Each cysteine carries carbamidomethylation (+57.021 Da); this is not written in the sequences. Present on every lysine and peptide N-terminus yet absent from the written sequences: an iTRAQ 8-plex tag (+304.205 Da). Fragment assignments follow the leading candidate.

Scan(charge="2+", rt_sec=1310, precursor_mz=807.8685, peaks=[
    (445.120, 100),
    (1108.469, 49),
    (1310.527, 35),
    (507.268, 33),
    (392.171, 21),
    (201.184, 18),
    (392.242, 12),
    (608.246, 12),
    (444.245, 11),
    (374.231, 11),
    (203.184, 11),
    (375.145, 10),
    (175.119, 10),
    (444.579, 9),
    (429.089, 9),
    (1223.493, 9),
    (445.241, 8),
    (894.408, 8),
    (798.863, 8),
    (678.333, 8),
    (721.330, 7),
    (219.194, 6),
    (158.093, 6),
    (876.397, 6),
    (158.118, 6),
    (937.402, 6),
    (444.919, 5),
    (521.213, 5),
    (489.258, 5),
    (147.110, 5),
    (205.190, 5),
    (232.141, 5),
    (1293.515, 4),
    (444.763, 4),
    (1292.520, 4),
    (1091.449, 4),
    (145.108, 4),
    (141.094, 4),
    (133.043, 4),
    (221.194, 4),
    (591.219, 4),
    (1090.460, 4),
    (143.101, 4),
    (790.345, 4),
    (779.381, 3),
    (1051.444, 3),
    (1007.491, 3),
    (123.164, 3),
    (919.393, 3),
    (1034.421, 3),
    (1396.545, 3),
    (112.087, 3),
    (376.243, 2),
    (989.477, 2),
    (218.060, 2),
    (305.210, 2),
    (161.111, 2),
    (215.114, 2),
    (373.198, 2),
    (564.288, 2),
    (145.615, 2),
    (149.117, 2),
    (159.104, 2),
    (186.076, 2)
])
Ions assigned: y1 at 175.119 | y2 at 232.141 | y3 at 392.171 | y4 at 521.213 | y5 at 608.246 | y6 at 721.330 | y8 at 937.402 | y9 at 1051.444 | y10 at 1108.469 | y11 at 1223.493 | b1 at 392.242 | b2 at 507.268 | b3 at 564.288 | b4 at 678.333 | b6 at 894.408 | b7 at 1007.491 | y1-NH3 at 158.093 | y2-NH3 at 215.114 | y3-NH3 at 375.145 | y5-NH3 at 591.219 | y8-H2O at 919.393 | y9-NH3 at 1034.421 | y10-H2O at 1090.460 | y10-NH3 at 1091.449 | b2-H2O at 489.258 | b5-NH3 at 790.345 | b6-H2O at 876.397 | b7-H2O at 989.477 | precursor-H2O²⁺ at 798.863 | internal-CG at 218.060 | imm R-NH3 at 112.087 | imm C(cam) at 133.043 | whole tag at 305.210
Shortlist: {"SDGNESLSECGR": "99%"}
Mods: only the fixed ones; Theoretical neutral mass: 1613.7258 Da; Mass error: -2.1 ppm; Share of listed intensity explained: 47%; Bonds covered: 10 of 11; Protein: Transformation/transcription domain-associated protein (Trrap, A0ABK0M266); Position in protein: 1489-1500; Neutral mass: 1613.722 Da; Stretches of unproven order: E5-S6

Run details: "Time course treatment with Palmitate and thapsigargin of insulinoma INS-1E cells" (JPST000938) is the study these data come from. This sample is of Rattus rattus origin. Conditions of this sample: material: INS-1E insulinoma cells; strain: INS-1E. The protease used was trypsin. Acquired on LTQ Orbitrap Velos with HCD.